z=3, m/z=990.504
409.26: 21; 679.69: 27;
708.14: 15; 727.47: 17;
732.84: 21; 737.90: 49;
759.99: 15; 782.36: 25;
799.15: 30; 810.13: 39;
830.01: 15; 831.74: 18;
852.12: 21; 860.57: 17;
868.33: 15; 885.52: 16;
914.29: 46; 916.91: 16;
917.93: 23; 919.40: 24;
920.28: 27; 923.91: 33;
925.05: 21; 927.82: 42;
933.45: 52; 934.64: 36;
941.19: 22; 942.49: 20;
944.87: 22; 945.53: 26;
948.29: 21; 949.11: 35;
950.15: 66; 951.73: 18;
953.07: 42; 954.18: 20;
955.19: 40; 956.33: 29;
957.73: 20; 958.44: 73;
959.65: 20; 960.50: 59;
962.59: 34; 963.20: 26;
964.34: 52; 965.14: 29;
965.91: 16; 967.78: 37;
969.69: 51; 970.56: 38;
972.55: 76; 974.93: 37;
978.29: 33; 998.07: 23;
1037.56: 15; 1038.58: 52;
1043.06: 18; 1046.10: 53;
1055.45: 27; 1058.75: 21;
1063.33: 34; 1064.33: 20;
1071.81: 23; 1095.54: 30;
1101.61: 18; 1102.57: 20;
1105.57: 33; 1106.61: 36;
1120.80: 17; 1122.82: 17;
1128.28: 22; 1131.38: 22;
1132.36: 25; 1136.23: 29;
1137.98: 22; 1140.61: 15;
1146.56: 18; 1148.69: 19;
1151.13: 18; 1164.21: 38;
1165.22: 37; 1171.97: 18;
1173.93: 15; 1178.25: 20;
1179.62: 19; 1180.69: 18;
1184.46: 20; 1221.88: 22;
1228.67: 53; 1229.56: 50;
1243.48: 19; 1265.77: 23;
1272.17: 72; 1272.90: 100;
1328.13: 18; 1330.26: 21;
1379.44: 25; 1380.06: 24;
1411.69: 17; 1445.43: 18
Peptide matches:
  VLTLSEDSPYETLH[+57.0215]SFISNAVAPFFK (confidence 35%)
  VLTLSEDSPYE[+57.0215]TLHSFISNAVAPFFK (confidence 20%)
Peak assignments, assuming the first: {"b4-H2O": 409.26, "y15++": 868.33, "y16++": 933.45, "b9": 942.49, "y18++": 1063.33, "b10": 1105.57, "y19++": 1106.61, "y20++": 1164.21, "y21++": 1228.67, "y22++": 1272.17, "y24++": 1379.44}

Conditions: Cleaved with trypsin. Fragmentation was carried out by CID. Fragment m/z values are accurate only to about 0.5.